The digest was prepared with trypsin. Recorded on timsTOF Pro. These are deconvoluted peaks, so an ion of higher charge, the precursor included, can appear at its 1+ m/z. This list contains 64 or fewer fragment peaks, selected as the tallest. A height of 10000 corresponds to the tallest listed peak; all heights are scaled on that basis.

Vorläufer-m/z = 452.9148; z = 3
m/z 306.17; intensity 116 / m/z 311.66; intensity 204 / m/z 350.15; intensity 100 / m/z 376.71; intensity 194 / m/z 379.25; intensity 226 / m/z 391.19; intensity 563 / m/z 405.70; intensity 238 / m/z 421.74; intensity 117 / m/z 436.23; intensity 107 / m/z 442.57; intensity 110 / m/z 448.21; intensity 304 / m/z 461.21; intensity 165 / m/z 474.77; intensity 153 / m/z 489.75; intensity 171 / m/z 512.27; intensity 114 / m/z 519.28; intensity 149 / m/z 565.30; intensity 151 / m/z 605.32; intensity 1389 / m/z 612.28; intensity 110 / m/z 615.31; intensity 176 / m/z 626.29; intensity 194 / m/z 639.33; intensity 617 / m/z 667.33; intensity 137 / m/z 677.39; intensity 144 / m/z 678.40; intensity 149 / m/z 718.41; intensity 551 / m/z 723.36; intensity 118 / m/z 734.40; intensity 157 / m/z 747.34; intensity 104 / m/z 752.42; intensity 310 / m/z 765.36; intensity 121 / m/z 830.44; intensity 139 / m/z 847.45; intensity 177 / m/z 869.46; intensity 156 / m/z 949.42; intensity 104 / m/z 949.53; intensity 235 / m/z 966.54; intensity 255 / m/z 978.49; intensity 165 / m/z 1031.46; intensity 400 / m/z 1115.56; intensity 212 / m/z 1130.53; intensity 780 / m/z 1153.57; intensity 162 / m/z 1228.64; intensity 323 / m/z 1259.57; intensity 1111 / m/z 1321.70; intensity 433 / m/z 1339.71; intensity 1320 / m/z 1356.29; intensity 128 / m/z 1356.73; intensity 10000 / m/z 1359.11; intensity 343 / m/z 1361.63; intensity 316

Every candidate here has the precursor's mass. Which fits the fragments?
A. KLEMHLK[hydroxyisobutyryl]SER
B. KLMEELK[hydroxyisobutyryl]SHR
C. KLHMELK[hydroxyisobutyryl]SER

Option: C; peptide: KLHMELK[hydroxyisobutyryl]SER.

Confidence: 0.90
Assigned peaks:
311.66	b5-NH3++
376.71	b6++
379.25	b3
391.19	y3
474.77	b7-H2O++
489.75	y7++
605.32	y4
639.33	b5
718.41	y5
734.40	b6-H2O
752.42	b6
847.45	y6
949.53	b7-NH3
966.54	b7
978.49	y7
1115.56	y8
1228.64	y9
1356.73	p